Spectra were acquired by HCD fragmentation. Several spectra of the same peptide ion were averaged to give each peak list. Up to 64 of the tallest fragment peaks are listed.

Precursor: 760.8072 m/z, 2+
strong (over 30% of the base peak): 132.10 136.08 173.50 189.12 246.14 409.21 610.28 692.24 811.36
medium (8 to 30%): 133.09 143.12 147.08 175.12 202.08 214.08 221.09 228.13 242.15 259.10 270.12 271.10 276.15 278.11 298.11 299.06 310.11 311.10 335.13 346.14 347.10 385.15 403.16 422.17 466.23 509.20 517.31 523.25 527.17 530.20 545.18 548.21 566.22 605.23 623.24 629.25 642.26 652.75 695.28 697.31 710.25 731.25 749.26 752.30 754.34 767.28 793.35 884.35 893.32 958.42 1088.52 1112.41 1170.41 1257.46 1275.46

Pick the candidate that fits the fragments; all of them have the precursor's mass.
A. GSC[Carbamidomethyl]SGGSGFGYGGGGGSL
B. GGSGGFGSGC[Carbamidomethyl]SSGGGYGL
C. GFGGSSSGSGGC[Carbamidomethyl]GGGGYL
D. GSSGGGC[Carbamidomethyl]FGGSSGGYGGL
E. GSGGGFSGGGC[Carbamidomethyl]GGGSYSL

Result: D, GSSGGGC[Carbamidomethyl]FGGSSGGYGGL. How many b and y ions does each candidate match? 2 for A, 10 for B, 6 for C, 17 for D and 3 for E.

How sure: 0.99
Identified fragments:
132.10  y1 +L
189.12  y2 +G
246.14  y3 +G
409.21  y4 +Y
466.23  y5 +G
523.25  y6 +G
610.28  y7 +S
697.31  y8 +S
754.34  y9 +G
811.36  y10 +G
958.42  y11 +F
346.14  b5
403.16  b6 +G
710.25  b8 +C[Carbamidomethyl]F
767.28  b9 +G
1112.41  b14
1275.46  b15 +Y
228.13  y3-H2O
793.35  y10-H2O
214.08  b3-H2O
271.10  b4-H2O
385.15  b6-H2O
545.18  b7-H2O
692.24  b8-H2O
749.26  b9-H2O
893.32  b11-H2O
1257.46  b15-H2O
752.30  parent-NH3^2+
202.08  SGG internal
221.09  GY internal
259.10  SGGG internal
278.11  GGY internal
335.13  GGYG internal
136.08  Y immonium